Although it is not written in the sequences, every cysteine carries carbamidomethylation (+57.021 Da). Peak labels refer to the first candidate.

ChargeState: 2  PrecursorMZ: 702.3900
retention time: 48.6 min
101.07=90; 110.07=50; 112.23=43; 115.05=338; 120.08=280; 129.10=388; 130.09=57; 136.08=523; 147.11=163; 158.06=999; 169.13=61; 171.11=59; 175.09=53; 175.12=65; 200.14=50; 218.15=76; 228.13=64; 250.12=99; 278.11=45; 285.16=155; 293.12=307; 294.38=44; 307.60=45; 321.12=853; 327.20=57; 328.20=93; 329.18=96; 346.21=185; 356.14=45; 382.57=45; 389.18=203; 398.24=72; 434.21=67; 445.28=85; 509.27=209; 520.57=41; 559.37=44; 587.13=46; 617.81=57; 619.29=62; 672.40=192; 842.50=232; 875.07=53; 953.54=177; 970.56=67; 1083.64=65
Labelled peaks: 147.11 y1; 218.15 y2; 346.21 y3; 445.28 y4; 672.40 y6; 842.50 y8; 970.56 y9; 1083.64 y10; 158.06 b1; 321.12 b2; 434.21 b3; 619.29 b5; 129.10 y1-H2O; 130.09 y1-NH3; 200.14 y2-H2O; 328.20 y3-H2O; 329.18 y3-NH3; 953.54 y9-NH3; 293.12 a2; 171.11 internal GI; 228.13 internal IN; 285.16 internal GIN; 327.20 internal NLV; 398.24 internal GINL; 101.07 immonium Q; 136.08 immonium Y
Ranking:
1. (carb)-NYIQGINLVQAK 0.90
Modified residues: carbamylation on the N-terminus
Chemical formula: C62H102N18O19
Calculated mass: 1402.7569 Da
Share of listed intensity explained: 74%
Bonds covered: 10 of 11
From protein: Large ribosomal subunit protein bL12m (MRPL12, P52815)
Protein's organism: Homo sapiens
Precursor neutral mass: 1402.765 Da
Stretches of unproven order: N7-L8

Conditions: This sample is of Homo sapiens origin. The sample: material: lung tissue; clinical group: lung squamous cell carcinoma tumor; method: label-free LC-MS/MS, Q Exactive, basic reversed-phase fractionation; fraction: bRPLC fraction 02. The protease used was trypsin. Spectra were acquired by HCD fragmentation.